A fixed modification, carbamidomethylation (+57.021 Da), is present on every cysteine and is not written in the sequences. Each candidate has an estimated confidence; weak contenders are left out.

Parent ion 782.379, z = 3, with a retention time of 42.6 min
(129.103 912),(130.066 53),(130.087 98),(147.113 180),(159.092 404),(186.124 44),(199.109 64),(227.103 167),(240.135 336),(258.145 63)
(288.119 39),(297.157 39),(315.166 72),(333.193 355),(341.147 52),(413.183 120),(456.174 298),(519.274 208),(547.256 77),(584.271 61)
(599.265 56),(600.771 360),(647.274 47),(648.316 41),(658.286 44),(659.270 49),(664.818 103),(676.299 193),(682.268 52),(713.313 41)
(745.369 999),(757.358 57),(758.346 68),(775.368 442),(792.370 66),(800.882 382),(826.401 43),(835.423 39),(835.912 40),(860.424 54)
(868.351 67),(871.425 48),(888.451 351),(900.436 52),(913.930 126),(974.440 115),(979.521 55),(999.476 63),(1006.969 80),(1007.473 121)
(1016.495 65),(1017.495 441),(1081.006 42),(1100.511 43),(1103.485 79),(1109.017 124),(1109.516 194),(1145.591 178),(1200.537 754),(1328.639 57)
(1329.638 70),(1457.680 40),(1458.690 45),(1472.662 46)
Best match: KGETMEVIEKPENDPEWWK
Certainty: 99%
Calculated monoisotopic mass: 2344.1045 Da | Matched intensity: 93% | Cleavages seen: 16 of 18 | Protein's organism: Homo sapiens | Neutral mass: 2344.115 Da | Order not fixed by the main ion series: T4-M5, N13-D14
Peak identities:
- 147.113: y1
- 333.193: y2
- 519.274: y3
- 648.316: y4
- 745.369: y5
- 974.440: y7
- 1103.485: y8
- 1200.537: y9
- 600.771: y9 2+
- 1328.639: y10
- 664.818: y10 2+
- 1457.680: y11
- 835.423: y13 2+
- 1109.017: y18 2+
- 186.124: b2
- 315.166: b3
- 547.256: b5
- 676.299: b6
- 775.368: b7
- 888.451: b8
- 1017.495: b9
- 1145.591: b10
- 800.882: b14 2+
- 913.930: b16 2+
- 1006.969: b17 2+
- 129.103: y1-H2O
- 130.087: y1-NH3
- 1007.473: y16-NH3 2+
- 1100.511: y18-NH3 2+
- 297.157: b3-H2O
- 658.286: b6-H2O
- 659.270: b6-NH3
- 757.358: b7-H2O
- 758.346: b7-NH3
- 871.425: b8-NH3
- 999.476: b9-H2O
- 792.370: b14-NH3 2+
- 199.109: int. PE-CO
- 227.103: int. PE
- 240.135: int. EK-H2O
- 258.145: int. EK
- 288.119: int. GET
- 341.147: int. PEN
- 413.183: int. PEW
- 456.174: int. PEND
- 599.265: int. PEWW
- 682.268: int. PENDPE
- 159.092: Imm-W
- 1109.516: y18 2+ isotope
- 1329.638: y10 isotope
- 1458.690: y11 isotope

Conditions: The sample under study is from Homo sapiens. Fragmentation: HCD.